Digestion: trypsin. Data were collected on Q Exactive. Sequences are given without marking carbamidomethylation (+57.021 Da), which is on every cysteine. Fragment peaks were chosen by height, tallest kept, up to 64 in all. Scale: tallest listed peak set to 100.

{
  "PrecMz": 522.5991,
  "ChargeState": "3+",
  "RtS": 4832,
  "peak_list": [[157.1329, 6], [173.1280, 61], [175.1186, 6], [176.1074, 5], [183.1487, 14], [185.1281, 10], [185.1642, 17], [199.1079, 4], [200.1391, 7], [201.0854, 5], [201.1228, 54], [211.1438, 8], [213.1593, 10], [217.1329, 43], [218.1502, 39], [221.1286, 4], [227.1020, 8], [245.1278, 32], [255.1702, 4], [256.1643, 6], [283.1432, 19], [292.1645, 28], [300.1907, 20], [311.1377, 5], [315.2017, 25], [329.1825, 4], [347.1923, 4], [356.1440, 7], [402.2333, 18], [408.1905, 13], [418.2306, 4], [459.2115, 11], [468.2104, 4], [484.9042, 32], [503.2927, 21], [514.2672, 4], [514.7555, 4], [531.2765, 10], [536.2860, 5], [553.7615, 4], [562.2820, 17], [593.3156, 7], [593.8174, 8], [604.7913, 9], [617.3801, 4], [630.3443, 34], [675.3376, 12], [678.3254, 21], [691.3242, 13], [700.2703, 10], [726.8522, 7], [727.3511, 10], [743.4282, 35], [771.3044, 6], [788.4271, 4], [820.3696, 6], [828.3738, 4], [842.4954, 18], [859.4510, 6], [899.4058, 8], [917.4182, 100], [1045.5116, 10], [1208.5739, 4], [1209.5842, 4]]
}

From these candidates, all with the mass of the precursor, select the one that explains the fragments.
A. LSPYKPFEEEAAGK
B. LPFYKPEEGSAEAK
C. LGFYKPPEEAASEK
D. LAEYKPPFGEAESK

LPFYKPEEGSAEAK (B). The b and y ion matches total 2 for A, 14 for B, 3 for C and 3 for D.

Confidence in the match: 99%
Assigned peaks: a2 (183.1487) | y2-H2O (200.1391) | y2-NH3 (201.1228) | b2 (211.1438) | y2 (218.1502) | y3-H2O (329.1825) | y3 (347.1923) | internal-PEE (356.1440) | internal-PFY (408.1905) | y4 (418.2306) | y9^2 (459.2115) | y13^3 (484.9042) | internal-PFYK (536.2860) | y6 (562.2820) | y11^2 (604.7913) | y12^2 (678.3254) | y7 (691.3242) | y13^2 (726.8522) | y13^2 13C (727.3511) | y8 (820.3696) | y9-H2O (899.4058) | y9 (917.4182) | y10 (1045.5116) | y11 (1208.5739) | y11 13C (1209.5842)